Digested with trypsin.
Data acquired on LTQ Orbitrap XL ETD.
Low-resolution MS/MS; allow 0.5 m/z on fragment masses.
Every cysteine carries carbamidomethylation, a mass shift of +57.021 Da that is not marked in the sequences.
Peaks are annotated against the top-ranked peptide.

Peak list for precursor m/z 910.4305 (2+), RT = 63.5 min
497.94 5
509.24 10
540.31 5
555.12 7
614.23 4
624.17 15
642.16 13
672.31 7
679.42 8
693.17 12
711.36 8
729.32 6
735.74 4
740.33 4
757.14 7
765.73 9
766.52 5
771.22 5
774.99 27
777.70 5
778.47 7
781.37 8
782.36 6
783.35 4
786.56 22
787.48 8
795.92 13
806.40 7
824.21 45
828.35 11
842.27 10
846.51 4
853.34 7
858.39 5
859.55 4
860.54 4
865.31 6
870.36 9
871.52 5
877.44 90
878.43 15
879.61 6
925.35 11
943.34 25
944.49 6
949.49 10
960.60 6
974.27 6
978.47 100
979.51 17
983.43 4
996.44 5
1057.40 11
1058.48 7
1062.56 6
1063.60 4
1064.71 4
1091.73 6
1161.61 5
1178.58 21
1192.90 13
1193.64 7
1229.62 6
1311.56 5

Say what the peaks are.
509.24 y5
555.12 b5
614.23 a6
624.17 b6-H2O
642.16 b6
679.42 y7
729.32 b7
774.99 y16++
824.21 b8-H2O
842.27 b8
877.44 y9
878.43 y9 M+1
925.35 b9-H2O
943.34 b9
944.49 b9 M+1
978.47 y10
979.51 y10 M+1
1161.61 y12-NH3
1178.58 y12
1311.56 b13

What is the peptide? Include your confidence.
[Gln->pyro-Glu]-QCPEGSSITPTGLFTGGK (0.99)

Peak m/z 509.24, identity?
The annotation at m/z 509.24 is y5, which stands for the last 5 residues (FTGGK), charge 1+.

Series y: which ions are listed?
y5, y7, y9, y10, y12 and y16.

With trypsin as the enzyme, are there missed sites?
None present.

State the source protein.
Leishmanolysin-like peptidase (C3747_15g354, A0A2V2XAX1), residues 481 to 498 (other genes whose proteins hold it: 12).